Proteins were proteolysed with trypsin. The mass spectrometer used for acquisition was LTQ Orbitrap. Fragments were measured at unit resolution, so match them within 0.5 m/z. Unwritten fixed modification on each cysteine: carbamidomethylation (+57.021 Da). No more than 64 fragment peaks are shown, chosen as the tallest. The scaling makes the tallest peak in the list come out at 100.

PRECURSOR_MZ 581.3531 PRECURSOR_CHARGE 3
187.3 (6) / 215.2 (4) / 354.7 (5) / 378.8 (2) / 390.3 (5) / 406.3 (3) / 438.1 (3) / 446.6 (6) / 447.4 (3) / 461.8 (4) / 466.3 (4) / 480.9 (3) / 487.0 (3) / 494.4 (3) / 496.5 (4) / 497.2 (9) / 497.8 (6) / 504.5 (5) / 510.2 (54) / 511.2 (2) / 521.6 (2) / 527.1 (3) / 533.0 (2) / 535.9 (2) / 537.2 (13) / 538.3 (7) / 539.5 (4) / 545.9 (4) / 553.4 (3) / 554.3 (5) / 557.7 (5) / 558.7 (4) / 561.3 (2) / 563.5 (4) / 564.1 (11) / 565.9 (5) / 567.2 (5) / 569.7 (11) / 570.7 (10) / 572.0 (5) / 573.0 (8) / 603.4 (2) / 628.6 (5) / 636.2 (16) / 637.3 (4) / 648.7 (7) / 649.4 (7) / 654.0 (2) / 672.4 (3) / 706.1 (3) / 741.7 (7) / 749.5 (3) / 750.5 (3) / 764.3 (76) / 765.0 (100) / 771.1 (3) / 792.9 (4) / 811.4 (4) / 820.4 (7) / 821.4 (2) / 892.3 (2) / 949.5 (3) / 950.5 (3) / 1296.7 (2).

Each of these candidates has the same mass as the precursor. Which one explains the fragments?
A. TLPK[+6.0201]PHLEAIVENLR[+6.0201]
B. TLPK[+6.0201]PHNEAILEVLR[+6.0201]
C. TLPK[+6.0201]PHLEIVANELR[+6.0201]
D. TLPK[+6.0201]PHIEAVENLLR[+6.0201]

A, TLPK[+6.0201]PHLEAIVENLR[+6.0201].

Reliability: 0.99
Annotated peaks: 537.2 = y(4), 636.2 = y(5), 749.5 = y(6), 820.4 = y(7), 949.5 = y(8), 1296.7 = y(11), 764.3 = y(13)++, 510.2 = y(13)+++, 215.2 = b(2), 461.8 = b(8)++, 497.2 = b(9)++, 603.4 = b(11)++, 637.3 = y(5) 13C, 821.4 = y(7) 13C